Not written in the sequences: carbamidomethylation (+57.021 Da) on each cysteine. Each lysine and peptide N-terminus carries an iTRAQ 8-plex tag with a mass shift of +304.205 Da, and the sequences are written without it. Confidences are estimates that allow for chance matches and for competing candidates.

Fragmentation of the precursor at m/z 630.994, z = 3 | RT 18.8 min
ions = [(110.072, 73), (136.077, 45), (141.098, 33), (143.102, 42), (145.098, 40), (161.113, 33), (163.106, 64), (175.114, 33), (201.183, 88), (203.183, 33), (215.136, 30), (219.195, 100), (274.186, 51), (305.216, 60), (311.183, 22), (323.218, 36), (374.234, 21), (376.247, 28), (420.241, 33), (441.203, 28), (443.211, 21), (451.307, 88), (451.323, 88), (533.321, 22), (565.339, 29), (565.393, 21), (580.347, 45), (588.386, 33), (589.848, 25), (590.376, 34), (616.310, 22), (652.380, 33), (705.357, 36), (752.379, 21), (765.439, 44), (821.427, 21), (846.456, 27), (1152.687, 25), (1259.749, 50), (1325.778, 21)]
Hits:
1. AVLEEHSSMITDVR	90%
Modified residues: only the fixed ones
Formula: C73[13C]7H135N22[15N]O27S
Matched intensity: 17%
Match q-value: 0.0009
Residues whose order the peaks leave open: V2-L3, H6-S7, S8-D12
Assigned peaks: 110.072 = H immonium, 175.114 = y1, 274.186 = y2, 376.247 = b1, 588.386 = b3, 821.427 = y7, 846.456 = b5

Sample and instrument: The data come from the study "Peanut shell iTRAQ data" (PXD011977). Organism of origin: Arachis hypogaea. Proteins were cut into peptides with trypsin. Source instrument: TripleTOF 5600.